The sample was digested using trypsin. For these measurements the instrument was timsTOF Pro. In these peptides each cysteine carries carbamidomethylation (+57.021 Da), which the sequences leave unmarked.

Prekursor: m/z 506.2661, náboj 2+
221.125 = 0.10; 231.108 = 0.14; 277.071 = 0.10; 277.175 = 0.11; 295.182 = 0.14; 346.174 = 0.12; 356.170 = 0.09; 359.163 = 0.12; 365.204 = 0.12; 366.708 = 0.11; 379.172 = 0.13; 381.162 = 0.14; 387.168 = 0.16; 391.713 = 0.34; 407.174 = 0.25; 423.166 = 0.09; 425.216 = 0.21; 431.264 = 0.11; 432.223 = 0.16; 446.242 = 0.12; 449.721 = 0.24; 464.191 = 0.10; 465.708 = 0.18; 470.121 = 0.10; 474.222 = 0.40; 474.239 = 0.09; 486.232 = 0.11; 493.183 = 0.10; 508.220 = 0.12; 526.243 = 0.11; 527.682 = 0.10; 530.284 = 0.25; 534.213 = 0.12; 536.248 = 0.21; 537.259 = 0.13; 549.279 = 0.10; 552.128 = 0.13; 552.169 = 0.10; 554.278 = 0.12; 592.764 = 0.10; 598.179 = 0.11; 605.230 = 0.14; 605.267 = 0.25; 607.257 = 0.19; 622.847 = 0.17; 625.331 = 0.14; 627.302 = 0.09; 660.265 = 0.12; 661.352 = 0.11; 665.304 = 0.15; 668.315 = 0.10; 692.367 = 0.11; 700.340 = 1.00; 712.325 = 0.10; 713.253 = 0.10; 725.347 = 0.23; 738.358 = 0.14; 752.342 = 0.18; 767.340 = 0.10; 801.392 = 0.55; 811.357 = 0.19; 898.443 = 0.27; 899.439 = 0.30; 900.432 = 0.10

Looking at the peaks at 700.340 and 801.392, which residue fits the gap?
Observed 101.052, residue mass 101.048, matched to threonine (T).

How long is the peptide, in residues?
It contains 8 residues.

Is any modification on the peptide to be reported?
No, there is none to report.

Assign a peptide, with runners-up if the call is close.
IPTFQMFK (prob. 0.95)

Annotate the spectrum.
425.216	y3
700.340	y5
801.392	y6
898.443	y7
449.721	y7²⁺
536.248	y4-NH3
346.174	int. PTF
605.267	int. PTFQM
899.439	y7 isotope

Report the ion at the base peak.
The peak at m/z 700.340 belongs to y5, i.e. the last 5 residues (FQMFK), charge 1+.

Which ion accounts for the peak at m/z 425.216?
The ion y3 accounts for m/z 425.216: the last 3 residues (MFK), charge 1+.

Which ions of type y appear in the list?
y3, y5, y6 and y7.